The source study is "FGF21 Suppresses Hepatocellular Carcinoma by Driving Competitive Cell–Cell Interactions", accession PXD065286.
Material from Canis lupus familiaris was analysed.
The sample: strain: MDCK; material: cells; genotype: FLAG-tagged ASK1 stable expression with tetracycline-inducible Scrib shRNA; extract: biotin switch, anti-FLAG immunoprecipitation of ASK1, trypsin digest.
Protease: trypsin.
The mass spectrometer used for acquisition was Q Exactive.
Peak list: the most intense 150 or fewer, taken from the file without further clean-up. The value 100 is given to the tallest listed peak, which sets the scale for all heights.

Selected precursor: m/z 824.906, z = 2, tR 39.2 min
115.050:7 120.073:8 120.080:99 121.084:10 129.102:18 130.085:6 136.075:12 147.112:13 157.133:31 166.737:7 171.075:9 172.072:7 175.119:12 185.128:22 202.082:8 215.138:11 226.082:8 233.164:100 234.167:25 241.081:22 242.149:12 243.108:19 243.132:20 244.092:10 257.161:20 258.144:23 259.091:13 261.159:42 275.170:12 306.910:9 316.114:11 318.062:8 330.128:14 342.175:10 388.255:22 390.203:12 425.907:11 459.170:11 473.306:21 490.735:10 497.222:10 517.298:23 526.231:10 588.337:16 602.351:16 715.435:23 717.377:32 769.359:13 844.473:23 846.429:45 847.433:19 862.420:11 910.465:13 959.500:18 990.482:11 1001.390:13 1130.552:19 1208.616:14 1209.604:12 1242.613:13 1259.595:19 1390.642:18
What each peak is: 147.112 = y1 +K, 275.170 = y2 +Q, 388.255 = y3 +I, 517.298 = y4 +E, 588.337 = y5 +A, 717.377 = y6 +E, 846.429 = y7 +E, 959.500 = y8 +I, 1130.552 = y10 +GN, 1259.595 = y11 +E, 261.159 = b2 +FL, 390.203 = b3 +E, 129.102 = y1-H2O, 130.085 = y1-NH3, 257.161 = y2-H2O, 258.144 = y2-NH3, 233.164 = a2, 172.072 = internal-GN, 215.138 = internal-LE-CO, 241.081 = internal-EE-H2O, 242.149 = internal-IQ, 243.132 = internal-LE, 259.091 = internal-EE, 316.114 = internal-EEG, 330.128 = internal-EEA, 459.170 = internal-EEAE, 120.080 = imm F, 121.084 = imm F 13C, 234.167 = a2 13C, 847.433 = y7 13C
Putative IDs:
1) FLEEGNIEEAEIQK	confident
Modifications: none; Bond coverage: 11 of 13; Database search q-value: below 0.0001; Observed mass: 1647.797 Da